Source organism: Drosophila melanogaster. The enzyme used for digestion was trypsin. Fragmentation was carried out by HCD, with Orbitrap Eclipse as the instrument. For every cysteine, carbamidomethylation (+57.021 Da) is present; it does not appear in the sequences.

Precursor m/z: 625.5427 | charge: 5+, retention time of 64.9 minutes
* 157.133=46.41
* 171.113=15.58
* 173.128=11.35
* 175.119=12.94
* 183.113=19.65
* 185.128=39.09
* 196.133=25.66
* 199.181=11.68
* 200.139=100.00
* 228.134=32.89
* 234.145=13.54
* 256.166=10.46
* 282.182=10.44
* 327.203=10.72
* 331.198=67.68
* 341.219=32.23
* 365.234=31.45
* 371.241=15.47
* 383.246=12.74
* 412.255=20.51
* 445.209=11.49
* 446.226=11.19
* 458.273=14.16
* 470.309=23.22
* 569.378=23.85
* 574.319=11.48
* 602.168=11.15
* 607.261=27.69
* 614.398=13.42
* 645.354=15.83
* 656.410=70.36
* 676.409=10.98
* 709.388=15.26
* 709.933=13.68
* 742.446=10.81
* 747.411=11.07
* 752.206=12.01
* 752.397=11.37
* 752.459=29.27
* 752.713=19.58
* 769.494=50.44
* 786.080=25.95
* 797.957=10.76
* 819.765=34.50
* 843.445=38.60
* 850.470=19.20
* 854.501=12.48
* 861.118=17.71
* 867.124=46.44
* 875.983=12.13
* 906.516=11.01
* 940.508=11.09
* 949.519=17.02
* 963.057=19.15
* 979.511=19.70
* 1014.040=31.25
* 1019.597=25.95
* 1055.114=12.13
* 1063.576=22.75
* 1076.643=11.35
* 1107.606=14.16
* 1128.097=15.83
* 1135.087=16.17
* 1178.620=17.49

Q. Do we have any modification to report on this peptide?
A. No modification to report.

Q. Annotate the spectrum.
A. y2 234.145; y3 331.198; y4 446.226; y5 574.319; y7 850.470; y8 979.511; y9 1107.606; y13²⁺ 747.411; y15²⁺ 875.983; y16²⁺ 949.519; y17²⁺ 1014.040; y18²⁺ 1063.576; y18³⁺ 709.388; y19²⁺ 1128.097; y19³⁺ 752.397; y20²⁺ 1178.620; y20³⁺ 786.080; y21³⁺ 819.765; y22³⁺ 843.445; y23³⁺ 867.124; b2 228.134; b3 341.219; b4 412.255; y16-H2O²⁺ 940.508; a2 200.139; int. LA-CO 157.133; int. LA 185.128; int. AIA 256.166; int. AIAA 327.203

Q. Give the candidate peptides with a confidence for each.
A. NLLAIAATTEVEFKEATTIKEYIKDPSK
Match confidence: confident, 99%
Alternatives: -

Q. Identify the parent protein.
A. Large ribosomal subunit protein uL10 (RpLP0, P19889), residues 247 to 274.

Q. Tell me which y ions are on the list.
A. y2, y3, y4, y5, y7, y8, y9, y13, y15, y16, y17, y18, y19, y20, y21, y22 and y23.

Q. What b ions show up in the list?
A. b2, b3 and b4.